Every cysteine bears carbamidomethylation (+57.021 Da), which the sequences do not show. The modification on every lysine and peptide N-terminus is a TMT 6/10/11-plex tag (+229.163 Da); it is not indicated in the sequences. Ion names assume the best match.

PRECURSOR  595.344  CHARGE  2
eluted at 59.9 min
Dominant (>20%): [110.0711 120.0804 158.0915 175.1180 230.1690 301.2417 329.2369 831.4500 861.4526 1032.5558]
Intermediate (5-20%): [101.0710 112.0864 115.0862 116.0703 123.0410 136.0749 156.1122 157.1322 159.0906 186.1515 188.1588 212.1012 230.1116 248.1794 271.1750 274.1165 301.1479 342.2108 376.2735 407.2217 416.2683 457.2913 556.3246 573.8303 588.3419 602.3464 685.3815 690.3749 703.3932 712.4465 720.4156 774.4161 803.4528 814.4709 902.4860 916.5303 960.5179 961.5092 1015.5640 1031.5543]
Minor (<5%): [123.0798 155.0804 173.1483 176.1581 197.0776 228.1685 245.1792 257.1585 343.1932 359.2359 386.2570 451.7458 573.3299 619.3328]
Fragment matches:
101.0710 → Imm-Q
112.0864 → Imm-R-NH3
158.0915 → y1-NH3
159.0906 → Imm-W
175.1180 → y1
212.1012 → int. TQ-H2O
230.1116 → int. TQ
230.1690 → whole tag
271.1750 → y2-NH3
274.1165 → int. SW
301.1479 → int. TQA
301.2417 → a1
329.2369 → b1
342.2108 → y3-NH3
359.2359 → y3
416.2683 → b2
588.3419 → y5
602.3464 → b3
685.3815 → b4-H2O
703.3932 → b4
774.4161 → y6
803.4528 → a5
831.4500 → b5
861.4526 → y7
902.4860 → b6
1015.5640 → b7
Sequence: VSWTQALR
Chance of being right: 99%
PTMs: only the fixed ones | Formula: C51[13C]4H89N14[15N]O14 | Bond coverage: 7 of 7 | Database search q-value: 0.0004 | Protein match: Nuclear respiratory factor 1 (Nrf1, Q9WU00) | Organism: Mus musculus | Observed mass: 1188.673 Da

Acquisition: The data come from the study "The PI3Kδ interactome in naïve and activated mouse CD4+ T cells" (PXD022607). Sample organism: Mus musculus. Conditions of this sample: material: CD4+ T cell blasts; extract: streptavidin affinity purification; mixed: p110δ-AviTag vs control pull-down, unstimulated vs TCR-stimulated. The digest was prepared with trypsin. The mass spectrometer used was Q Exactive Plus, with HCD as the fragmentation method.